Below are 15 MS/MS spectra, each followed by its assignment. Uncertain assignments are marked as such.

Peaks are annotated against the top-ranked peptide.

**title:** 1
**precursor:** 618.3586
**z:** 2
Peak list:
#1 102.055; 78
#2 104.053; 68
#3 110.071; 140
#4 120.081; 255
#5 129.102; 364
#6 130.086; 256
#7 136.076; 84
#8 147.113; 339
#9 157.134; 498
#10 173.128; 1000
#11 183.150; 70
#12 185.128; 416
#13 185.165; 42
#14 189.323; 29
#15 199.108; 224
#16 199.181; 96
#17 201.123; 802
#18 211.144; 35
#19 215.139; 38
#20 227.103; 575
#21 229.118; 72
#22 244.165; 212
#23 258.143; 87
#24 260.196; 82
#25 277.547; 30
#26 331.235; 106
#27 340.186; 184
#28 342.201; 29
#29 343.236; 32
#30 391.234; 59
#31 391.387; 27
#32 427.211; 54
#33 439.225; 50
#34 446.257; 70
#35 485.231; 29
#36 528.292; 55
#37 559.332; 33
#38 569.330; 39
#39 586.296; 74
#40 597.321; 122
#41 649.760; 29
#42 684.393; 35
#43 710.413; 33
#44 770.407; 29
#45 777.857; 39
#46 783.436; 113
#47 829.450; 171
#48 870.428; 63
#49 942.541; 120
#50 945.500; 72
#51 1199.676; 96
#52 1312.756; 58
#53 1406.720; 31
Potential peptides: no confident match
Precursor neutral mass: 1234.703 Da

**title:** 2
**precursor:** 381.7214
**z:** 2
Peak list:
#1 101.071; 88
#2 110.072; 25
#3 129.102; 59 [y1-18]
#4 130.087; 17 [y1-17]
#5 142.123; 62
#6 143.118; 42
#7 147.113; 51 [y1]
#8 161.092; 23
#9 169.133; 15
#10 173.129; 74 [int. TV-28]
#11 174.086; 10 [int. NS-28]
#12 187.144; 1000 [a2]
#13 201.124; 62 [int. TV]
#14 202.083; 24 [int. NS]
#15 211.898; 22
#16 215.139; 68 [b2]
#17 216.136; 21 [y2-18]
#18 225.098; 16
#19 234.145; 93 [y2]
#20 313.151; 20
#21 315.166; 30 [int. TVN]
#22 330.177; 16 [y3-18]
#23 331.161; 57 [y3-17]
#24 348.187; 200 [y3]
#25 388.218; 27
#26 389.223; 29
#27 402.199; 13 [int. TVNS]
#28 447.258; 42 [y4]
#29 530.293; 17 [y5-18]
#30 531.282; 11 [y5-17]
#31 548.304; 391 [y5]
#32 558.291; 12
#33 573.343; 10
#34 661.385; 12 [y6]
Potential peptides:
#1 TITVNSK, probability 0.99
Elemental formula: C32H59N9O12
Precursor neutral mass: 761.428 Da

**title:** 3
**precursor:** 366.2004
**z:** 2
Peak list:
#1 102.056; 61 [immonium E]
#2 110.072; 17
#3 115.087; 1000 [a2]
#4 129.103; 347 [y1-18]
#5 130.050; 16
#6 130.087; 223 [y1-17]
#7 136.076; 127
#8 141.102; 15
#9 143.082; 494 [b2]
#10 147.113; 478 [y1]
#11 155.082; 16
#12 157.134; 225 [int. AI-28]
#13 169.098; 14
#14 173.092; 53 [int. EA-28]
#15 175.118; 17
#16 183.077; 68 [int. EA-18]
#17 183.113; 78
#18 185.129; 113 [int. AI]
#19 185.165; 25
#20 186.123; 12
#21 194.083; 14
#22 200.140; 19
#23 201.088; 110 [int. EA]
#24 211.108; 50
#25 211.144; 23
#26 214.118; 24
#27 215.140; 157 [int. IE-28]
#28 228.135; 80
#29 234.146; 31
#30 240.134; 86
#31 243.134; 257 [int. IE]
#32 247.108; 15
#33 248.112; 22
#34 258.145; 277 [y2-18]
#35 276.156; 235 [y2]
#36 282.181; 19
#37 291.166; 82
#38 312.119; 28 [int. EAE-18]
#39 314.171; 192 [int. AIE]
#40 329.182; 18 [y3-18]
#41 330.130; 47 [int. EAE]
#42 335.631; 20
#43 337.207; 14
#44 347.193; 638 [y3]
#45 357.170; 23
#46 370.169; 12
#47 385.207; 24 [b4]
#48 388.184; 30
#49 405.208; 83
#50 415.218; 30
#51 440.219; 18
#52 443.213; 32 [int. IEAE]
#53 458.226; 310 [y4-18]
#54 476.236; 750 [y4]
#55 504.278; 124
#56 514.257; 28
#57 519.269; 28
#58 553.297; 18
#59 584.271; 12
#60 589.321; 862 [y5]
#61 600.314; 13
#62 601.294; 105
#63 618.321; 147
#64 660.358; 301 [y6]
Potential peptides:
#1 AAIEAEK, probability 0.98
Elemental formula: C31H54N8O12
Precursor neutral mass: 730.386 Da

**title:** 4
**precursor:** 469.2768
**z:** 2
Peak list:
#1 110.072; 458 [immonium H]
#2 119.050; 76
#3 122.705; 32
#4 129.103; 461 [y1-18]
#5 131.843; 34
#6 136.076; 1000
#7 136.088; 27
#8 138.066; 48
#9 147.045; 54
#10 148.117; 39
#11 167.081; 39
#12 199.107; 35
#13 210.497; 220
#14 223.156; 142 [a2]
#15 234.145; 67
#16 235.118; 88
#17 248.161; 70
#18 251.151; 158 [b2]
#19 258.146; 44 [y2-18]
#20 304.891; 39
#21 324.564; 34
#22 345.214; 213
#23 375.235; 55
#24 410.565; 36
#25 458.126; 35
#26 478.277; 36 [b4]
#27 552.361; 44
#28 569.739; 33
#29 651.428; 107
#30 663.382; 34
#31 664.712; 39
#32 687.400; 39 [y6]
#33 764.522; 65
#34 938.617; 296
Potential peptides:
#1 HLVQLAEK, probability 0.35
Precursor neutral mass: 936.539 Da

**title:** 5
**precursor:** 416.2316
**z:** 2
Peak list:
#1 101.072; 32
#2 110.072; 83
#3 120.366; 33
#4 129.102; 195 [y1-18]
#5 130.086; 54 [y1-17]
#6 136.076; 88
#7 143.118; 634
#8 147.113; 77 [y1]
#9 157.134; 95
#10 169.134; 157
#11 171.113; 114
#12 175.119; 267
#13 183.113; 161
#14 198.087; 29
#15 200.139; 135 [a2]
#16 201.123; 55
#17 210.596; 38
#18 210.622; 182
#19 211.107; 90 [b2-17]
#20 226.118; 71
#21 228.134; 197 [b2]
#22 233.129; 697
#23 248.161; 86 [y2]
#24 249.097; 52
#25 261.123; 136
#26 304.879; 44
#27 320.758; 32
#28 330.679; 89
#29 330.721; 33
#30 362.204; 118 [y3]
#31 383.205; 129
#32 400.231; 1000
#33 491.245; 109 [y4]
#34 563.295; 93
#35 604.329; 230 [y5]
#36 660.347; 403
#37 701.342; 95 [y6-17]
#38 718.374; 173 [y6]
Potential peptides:
#1 LNLENTK, probability 0.98
Elemental formula: C35H62N10O13
Precursor neutral mass: 830.449 Da

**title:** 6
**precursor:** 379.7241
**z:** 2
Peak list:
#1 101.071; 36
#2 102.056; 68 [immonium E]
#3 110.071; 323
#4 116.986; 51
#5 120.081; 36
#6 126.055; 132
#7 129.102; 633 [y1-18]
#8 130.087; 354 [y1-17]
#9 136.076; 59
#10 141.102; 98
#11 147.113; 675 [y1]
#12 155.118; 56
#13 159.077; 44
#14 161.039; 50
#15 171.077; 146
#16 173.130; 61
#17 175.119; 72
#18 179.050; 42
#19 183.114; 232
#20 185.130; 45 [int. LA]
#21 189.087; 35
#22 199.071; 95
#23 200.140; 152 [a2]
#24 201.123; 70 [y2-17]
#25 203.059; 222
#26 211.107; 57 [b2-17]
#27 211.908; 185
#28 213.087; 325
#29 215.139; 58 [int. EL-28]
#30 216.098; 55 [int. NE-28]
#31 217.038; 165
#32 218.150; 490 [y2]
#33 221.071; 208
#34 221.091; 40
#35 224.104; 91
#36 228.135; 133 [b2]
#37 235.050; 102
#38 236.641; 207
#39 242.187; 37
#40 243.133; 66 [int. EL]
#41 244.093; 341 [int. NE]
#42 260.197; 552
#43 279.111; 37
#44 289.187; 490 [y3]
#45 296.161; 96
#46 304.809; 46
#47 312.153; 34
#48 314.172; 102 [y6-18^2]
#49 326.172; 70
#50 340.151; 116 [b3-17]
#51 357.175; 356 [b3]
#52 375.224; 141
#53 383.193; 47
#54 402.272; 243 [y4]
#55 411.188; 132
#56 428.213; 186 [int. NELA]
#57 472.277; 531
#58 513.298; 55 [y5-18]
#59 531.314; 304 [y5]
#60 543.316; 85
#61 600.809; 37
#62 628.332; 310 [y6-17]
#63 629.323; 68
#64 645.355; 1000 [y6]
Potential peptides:
#1 INELAAK, probability 0.95
Elemental formula: C33H59N9O11
Precursor neutral mass: 757.434 Da

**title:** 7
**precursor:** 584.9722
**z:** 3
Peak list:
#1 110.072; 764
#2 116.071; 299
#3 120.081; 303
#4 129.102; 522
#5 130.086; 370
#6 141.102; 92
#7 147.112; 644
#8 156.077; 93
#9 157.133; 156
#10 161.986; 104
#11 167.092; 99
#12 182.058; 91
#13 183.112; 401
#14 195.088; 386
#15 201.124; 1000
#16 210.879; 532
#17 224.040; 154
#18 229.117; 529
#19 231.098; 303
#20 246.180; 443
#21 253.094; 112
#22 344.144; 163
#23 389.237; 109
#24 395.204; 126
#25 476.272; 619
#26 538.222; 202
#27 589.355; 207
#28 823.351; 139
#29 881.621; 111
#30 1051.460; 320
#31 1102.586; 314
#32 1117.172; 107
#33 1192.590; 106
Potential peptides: no reliable match
Precursor neutral mass: 1751.895 Da

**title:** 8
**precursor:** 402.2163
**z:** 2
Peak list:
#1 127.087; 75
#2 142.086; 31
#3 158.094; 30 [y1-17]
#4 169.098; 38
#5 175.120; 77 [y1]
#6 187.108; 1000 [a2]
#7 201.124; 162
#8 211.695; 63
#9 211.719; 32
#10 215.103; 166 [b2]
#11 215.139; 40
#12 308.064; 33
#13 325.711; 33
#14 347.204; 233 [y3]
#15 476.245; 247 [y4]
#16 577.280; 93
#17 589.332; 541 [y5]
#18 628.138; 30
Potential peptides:
#1 DVLETAR, probability 0.80
Precursor neutral mass: 802.418 Da

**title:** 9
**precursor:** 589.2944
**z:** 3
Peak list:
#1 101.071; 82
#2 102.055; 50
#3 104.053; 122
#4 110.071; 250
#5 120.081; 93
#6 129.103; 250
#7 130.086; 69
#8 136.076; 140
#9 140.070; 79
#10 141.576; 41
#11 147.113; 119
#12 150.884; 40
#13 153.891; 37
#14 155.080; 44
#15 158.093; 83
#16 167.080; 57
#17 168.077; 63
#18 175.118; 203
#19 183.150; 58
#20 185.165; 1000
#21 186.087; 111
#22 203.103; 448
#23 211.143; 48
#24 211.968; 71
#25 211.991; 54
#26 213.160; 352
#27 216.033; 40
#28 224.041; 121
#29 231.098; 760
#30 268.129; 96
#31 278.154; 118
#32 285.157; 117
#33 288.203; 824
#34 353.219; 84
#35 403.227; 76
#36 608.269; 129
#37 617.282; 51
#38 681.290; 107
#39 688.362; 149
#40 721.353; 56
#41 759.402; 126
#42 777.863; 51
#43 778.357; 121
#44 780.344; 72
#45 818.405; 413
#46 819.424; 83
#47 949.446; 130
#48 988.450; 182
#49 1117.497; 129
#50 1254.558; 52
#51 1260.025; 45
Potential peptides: none found
Precursor neutral mass: 1764.861 Da

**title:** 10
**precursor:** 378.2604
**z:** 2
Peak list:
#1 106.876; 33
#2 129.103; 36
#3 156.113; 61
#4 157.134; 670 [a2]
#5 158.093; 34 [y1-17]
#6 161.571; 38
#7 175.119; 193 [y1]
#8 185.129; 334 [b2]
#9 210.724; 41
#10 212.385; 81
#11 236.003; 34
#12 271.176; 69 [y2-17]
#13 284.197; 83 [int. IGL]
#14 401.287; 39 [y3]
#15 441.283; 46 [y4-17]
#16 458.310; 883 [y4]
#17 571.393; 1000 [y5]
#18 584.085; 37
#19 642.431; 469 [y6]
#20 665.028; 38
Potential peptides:
#1 LAIGLLR, probability 0.95
Elemental formula: C35H66N10O8
Precursor neutral mass: 754.506 Da

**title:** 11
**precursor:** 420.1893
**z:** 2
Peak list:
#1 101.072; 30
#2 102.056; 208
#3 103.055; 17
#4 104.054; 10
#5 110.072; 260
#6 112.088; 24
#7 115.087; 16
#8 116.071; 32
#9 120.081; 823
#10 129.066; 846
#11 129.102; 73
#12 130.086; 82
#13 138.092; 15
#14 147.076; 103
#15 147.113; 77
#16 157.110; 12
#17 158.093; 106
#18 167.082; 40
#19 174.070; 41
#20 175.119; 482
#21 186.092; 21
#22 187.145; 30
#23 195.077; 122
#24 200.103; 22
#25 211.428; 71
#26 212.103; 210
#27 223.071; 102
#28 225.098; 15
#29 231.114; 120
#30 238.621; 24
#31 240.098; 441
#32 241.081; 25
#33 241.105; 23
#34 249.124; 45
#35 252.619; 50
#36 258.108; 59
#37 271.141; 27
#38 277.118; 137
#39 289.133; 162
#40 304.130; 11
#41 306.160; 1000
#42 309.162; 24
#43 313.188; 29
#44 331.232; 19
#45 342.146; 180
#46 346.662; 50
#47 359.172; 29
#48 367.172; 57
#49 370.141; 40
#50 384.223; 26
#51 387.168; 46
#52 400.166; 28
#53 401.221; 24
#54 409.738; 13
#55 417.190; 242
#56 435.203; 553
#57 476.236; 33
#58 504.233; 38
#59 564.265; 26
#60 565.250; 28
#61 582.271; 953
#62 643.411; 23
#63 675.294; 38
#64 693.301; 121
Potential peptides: not identified
Precursor neutral mass: 838.364 Da

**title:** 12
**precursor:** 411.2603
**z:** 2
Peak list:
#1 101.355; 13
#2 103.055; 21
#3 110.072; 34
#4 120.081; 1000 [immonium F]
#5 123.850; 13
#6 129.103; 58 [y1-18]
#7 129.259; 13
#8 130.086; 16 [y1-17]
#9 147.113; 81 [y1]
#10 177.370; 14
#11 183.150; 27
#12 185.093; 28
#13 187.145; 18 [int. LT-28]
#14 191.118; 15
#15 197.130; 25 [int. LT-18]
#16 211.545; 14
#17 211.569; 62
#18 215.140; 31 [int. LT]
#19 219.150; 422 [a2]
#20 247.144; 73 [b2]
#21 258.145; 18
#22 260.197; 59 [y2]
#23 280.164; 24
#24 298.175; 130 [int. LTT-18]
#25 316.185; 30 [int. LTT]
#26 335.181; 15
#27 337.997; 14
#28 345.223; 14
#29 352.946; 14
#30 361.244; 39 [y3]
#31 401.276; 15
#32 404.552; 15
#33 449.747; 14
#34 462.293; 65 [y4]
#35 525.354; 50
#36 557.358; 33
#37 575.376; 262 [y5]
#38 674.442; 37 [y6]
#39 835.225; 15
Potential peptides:
#1 FVLTTLK, probability 0.98
Elemental formula: C40H68N8O10
Precursor neutral mass: 820.506 Da

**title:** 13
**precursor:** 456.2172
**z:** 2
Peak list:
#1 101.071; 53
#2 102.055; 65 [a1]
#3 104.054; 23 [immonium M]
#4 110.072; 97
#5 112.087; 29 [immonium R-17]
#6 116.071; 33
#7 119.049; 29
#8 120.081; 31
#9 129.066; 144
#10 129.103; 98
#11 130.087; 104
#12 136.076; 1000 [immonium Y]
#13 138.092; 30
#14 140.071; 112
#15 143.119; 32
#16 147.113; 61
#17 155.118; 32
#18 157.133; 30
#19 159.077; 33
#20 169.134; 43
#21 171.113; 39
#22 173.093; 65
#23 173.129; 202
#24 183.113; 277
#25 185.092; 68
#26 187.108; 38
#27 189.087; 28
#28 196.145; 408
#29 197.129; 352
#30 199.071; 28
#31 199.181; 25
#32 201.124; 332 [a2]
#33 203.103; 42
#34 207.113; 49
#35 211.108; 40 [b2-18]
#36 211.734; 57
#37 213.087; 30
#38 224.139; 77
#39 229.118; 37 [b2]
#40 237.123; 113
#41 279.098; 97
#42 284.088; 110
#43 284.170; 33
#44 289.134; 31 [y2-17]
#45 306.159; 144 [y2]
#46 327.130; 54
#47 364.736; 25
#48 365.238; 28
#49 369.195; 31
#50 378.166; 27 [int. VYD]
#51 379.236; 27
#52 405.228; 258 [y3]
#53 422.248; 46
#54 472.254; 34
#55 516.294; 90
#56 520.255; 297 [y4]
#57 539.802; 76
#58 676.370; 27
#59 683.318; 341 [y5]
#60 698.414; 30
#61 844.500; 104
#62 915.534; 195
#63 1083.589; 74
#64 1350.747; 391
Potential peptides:
#1 EVYDVMR, probability 0.70
Precursor neutral mass: 910.420 Da

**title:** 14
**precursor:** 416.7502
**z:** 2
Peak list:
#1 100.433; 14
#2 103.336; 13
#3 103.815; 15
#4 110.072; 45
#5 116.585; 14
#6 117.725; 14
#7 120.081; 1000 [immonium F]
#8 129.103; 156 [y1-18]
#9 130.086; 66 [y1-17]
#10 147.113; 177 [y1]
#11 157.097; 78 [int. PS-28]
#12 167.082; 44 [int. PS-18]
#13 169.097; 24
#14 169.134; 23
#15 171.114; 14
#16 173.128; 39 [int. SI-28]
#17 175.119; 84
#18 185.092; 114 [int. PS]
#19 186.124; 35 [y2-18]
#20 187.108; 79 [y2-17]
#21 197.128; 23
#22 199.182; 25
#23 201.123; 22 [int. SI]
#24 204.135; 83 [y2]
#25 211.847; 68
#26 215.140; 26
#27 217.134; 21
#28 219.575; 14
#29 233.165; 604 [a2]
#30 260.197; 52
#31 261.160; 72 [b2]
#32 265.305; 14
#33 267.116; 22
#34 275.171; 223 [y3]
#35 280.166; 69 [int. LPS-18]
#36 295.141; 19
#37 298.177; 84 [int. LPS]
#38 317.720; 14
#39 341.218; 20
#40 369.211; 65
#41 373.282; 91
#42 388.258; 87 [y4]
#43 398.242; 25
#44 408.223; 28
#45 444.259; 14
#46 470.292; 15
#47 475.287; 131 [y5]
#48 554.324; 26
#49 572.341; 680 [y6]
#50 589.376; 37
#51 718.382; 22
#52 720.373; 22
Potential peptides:
#1 FLPSIAGK, probability 0.95
Elemental formula: C40H65N9O10
Precursor neutral mass: 831.486 Da

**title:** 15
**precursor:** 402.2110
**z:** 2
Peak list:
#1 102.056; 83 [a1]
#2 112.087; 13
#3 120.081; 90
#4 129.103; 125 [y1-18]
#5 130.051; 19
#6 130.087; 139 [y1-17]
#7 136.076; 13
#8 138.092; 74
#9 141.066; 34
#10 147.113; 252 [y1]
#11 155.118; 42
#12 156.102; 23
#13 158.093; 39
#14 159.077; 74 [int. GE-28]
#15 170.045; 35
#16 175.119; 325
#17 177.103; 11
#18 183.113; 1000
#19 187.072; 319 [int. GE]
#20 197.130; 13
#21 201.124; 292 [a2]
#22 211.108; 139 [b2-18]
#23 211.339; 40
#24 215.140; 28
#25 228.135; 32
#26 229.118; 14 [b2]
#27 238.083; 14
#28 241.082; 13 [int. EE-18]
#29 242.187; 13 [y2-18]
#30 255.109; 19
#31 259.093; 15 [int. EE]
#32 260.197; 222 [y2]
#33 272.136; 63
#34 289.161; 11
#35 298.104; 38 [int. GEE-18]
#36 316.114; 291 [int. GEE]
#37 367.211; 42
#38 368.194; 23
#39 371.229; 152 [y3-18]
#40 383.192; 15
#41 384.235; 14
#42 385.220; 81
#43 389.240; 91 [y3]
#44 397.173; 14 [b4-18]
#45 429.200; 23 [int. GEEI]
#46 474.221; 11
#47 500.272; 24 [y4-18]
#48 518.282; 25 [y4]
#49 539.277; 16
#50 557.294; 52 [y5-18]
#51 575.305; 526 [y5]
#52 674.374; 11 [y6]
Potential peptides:
#1 EVGEEIK, probability 0.98
Elemental formula: C34H58N8O14
Precursor neutral mass: 802.407 Da

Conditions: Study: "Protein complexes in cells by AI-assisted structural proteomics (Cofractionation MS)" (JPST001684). Species: Bacillus subtilis subsp. subtilis str. 168. The study maps protein–protein interactions in Bacillus subtilis by combining in-cell crosslinking MS, co-fractionation MS and AlphaFold-Multimer structure prediction. In this co-fractionation dataset, lysates of cells crosslinked in vivo with DSSO and of untreated cells (three replicates each) were separated by size exclusion chromatography and fractions analysed by label-free LC-MS/MS to compare co-elution profiles. Cleaved with trypsin. Spectra were acquired on Q Exactive.